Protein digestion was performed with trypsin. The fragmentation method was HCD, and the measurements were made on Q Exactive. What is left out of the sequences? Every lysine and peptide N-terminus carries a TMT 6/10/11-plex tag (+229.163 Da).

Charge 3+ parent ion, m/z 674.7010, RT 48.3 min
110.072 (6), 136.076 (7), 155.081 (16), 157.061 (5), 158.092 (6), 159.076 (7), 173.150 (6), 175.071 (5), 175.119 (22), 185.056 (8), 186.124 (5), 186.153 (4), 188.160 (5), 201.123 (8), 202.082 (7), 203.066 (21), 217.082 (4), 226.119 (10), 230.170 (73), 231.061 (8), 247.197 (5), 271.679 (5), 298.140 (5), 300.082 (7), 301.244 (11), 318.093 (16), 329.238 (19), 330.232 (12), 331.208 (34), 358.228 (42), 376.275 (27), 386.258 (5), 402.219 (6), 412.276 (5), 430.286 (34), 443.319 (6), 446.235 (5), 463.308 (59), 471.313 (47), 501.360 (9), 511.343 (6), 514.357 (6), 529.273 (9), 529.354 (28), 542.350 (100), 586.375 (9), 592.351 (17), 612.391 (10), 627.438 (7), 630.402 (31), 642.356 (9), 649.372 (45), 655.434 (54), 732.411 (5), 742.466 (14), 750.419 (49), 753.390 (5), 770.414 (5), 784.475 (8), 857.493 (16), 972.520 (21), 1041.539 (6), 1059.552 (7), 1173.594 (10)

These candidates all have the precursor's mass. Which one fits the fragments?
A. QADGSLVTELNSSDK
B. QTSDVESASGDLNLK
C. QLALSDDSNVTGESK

C, peptide QLALSDDSNVTGESK. The b and y ion matches total 2 for A, 2 for B and 14 for C.

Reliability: 90%
Peak labels: 159.076: internal TG | 175.071: internal SD-CO | 185.056: internal SD-H2O | 201.123: internal LS | 202.082: internal SN | 203.066: internal SD | 217.082: internal ES | 230.170: tag ion | 231.061: internal DD | 300.082: internal SDD-H2O | 318.093: internal SDD | 330.232: a_1 | 358.228: b_1 | 376.275: y_1 | 443.319: a_2 | 463.308: y_2 | 471.313: b_2 | 514.357: a_3 | 542.350: b_3 | 592.351: y_3 | 627.438: a_4 | 649.372: y_4 | 655.434: b_4 | 732.411: y_5-H2O | 742.466: b_5 | 750.419: y_5 | 857.493: b_6 | 972.520: b_7 | 1041.539: b_8-H2O | 1059.552: b_8 | 1173.594: b_9
Probable co-eluting peptide: VTVTPGATDDQIM[Oxidation]DGVR, 3+, precursor 674.01. Ions: 175.119: y_1 | 331.208: y_3 | 430.286: b_2 | 446.235: y_4 | 529.354: b_3 | 630.402: b_4 | 784.475: b_6